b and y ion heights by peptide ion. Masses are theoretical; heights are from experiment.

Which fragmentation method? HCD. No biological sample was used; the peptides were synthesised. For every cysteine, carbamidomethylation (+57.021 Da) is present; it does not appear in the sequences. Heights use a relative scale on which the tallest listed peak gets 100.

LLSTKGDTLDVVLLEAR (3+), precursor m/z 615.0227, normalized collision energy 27
175.119	5	y1
227.175	26	b2
244.645	1	y4^2+
246.156	20	y2
301.187	5	y5^2+
314.207	2	b3
350.721	5	y6^2+
375.199	32	y3
400.255	1	y7^2+
408.727	1	b8^2+
415.255	1	b4
465.269	1	b9^2+
488.283	77	y4
522.782	32	b10^2+
543.350	2	b5
572.316	23	b11^2+
600.372	1	b6
601.367	100	y5
621.851	10	b12^2+
622.348	6	y11^2+
678.393	2	b13^2+
700.435	49	y6
714.906	2	y13^2+
715.398	4	b7
734.935	1	b14^2+
765.430	2	y14^2+
799.504	8	y7
808.946	26	y15^2+
816.446	7	b8
865.488	3	y16^2+
914.531	12	y8
929.530	4	b9
1044.557	35	b10
1128.662	1	y10
1143.626	19	b11
1242.694	5	b12
1243.689	5	y11
1300.711	1	y12
1355.778	1	b13

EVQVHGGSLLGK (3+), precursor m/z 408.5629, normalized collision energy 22
147.113	7	y1
159.113	2	y3^2+
204.134	13	y2
229.118	6	b2
317.218	16	y3
384.722	67	y8^2+
430.302	6	y4
434.256	100	y9^2+
498.285	97	y10^2+
517.334	4	y5
547.819	11	y11^2+
574.356	3	y6
631.377	23	y7
768.436	6	y8

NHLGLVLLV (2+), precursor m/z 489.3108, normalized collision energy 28
118.086	14	y1
231.170	25	y2
252.109	7	b2
317.687	2	b6^2+
344.254	1	y3
365.193	6	b3
374.229	5	b7^2+
422.215	4	b4
535.299	16	b5
634.367	74	b6
747.451	100	b7
860.535	14	b8

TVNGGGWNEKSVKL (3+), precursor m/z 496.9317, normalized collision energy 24
132.102	9	y1
201.123	22	b2
260.197	5	y2
315.166	2	b3
502.282	2	y8^2+
530.793	2	y9^2+
559.304	6	y10^2+
587.814	14	y11^2+
644.836	100	y12^2+
679.347	1	b13^2+
694.370	3	y13^2+

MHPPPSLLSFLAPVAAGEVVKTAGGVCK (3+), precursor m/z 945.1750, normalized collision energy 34
147.113	18	y1
269.107	100	b2
307.143	41	y2
366.159	12	b3
463.233	9	y4
520.255	20	y5
554.286	9	b10^2+
591.292	21	y6
602.821	10	y12^2+
638.340	13	y13^2+
673.858	17	y14^2+
692.340	50	y7
723.393	9	y15^2+
760.381	14	b7
771.919	39	y16^2+
807.438	12	y17^2+
820.435	43	y8
919.503	43	y9
937.514	11	y19^2+
960.497	9	b9
1107.566	20	b10
1147.614	12	y11
1204.635	45	y12
1220.650	11	b11
1234.683	15	y25^2+
1275.673	25	y13
1283.209	16	y26^2+
1291.687	27	b12
1346.710	26	y14
1542.831	48	y16
1613.868	9	y17

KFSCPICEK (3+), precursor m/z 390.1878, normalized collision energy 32
147.113	53	y1
276.155	14	y2
323.665	16	y5^2+
363.203	12	b3
436.186	100	y3
523.233	38	b4
549.270	29	y4
646.323	29	y5

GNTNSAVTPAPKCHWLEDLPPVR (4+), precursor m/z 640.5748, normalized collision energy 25
172.072	54	b2
175.119	29	y1
186.124	5	y3^2+
234.650	30	y4^2+
273.119	27	b3
371.240	25	y3
468.293	100	y4
549.621	13	y13^3+
562.809	17	y9^2+
573.300	20	y14^3+
581.377	37	y5
605.651	88	y15^3+
639.333	100	y16^3+
672.356	53	y17^3+
696.035	73	y18^3+
725.046	97	y19^3+
763.060	86	y20^3+
775.401	35	y12^2+
796.742	92	y21^3+
823.927	56	y13^2+
825.446	58	y7
907.972	90	y15^2+
938.531	34	y8
958.496	50	y16^2+
1008.030	20	y17^2+

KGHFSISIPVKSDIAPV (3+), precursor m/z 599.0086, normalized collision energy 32
118.086	2	y1
186.124	1	b2
215.139	100	y2
279.145	1	b5^2+
286.176	3	y3
323.183	2	b3
335.687	1	b6^2+
365.211	1	y7^2+
379.203	3	b7^2+
435.745	2	b8^2+
463.271	2	y9^2+
470.251	3	b4
484.272	1	b9^2+
514.287	1	y5
533.806	1	b10^2+
557.283	2	b5
641.369	2	b12^2+
670.367	6	b6
698.883	7	b13^2+
729.414	2	y7
755.425	2	b14^2+
757.399	8	b7
790.943	4	b15^2+
870.483	19	b8
925.535	5	y9
967.536	1	b9
1038.619	1	y10
1066.604	8	b10

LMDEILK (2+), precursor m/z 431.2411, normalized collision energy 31
147.113	21	y1
245.132	9	b2
260.197	49	y2
360.159	4	b3
373.281	17	y3
374.699	1	y6^2+
489.201	27	b4
502.324	18	y4
602.285	4	b5
617.350	100	y5
748.391	100	y6

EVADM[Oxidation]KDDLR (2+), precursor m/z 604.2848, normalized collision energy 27
175.119	6	y1
229.118	11	b2
288.203	100	y2
300.155	2	b3
397.197	16	y6^2+
403.230	7	y3
415.182	4	b4
454.711	7	y7^2+
490.229	41	y8^2+
518.257	8	y4
539.763	12	y9^2+
562.218	1	b5
646.352	8	y5
690.313	1	b6
793.387	10	y6
805.340	3	b7
908.414	9	y7
920.367	39	b8
979.451	21	y8
1033.451	1	b9